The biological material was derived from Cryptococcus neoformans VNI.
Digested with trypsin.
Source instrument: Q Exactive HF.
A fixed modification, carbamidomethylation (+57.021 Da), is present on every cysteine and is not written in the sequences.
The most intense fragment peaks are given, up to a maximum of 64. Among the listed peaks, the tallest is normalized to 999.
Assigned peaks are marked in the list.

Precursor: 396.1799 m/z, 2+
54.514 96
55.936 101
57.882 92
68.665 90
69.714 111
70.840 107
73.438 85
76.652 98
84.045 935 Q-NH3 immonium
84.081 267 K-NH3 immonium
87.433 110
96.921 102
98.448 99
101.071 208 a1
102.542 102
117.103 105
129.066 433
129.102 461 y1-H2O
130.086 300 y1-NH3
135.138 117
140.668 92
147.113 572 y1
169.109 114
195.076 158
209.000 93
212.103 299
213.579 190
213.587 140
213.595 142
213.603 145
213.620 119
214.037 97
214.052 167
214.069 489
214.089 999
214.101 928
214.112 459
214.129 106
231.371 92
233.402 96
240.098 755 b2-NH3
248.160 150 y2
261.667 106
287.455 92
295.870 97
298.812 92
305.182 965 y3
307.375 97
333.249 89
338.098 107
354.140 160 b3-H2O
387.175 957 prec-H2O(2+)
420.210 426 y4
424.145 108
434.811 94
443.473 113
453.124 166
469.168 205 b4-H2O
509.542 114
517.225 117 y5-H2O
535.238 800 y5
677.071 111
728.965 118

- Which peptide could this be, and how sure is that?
  QQDDGTK - 99%

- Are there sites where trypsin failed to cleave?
  No missed cleavages.

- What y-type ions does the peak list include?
  y1, y2, y3, y4 and y5.

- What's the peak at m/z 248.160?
  The annotation at m/z 248.160 is y2, which stands for the last 2 residues (TK), charge 1+.

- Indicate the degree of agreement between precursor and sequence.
  The error is -0.6 ppm, given a calculated m/z of 396.1801.